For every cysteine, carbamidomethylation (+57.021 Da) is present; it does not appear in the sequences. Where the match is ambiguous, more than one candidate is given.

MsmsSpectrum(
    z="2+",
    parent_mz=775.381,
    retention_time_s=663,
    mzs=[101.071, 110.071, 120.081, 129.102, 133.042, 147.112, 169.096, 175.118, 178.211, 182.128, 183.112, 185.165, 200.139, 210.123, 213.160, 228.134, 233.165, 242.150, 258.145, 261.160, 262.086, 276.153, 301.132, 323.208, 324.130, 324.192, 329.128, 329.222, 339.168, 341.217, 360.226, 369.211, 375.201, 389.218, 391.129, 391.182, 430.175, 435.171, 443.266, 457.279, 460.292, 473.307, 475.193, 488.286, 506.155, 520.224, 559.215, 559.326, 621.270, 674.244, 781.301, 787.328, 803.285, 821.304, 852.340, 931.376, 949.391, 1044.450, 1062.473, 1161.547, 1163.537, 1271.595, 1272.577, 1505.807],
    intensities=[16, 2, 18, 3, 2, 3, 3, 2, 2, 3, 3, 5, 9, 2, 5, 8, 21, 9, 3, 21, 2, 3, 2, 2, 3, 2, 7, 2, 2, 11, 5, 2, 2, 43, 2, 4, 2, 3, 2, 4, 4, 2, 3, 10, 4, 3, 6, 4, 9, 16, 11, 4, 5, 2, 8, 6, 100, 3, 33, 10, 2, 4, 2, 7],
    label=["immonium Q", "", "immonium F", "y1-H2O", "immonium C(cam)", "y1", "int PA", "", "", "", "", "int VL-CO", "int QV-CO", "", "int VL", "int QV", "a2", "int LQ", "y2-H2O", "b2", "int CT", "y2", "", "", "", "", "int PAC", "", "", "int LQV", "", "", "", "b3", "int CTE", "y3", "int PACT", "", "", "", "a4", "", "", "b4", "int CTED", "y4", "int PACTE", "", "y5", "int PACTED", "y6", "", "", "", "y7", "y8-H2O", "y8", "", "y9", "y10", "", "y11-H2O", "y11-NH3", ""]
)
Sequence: FLQVLPACTEDEK
Conf.: 0.99
Mods: only the fixed ones | Chemical formula: C68H108N16O23S | Calculated mass: 1548.7494 Da | Share of listed intensity explained: 85% | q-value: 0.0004 | Neutral mass: 1548.747 Da

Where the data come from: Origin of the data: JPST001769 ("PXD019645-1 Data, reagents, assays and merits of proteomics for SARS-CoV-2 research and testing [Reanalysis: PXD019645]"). Enzyme: trypsin. Acquisition instrument: Orbitrap Fusion Lumos.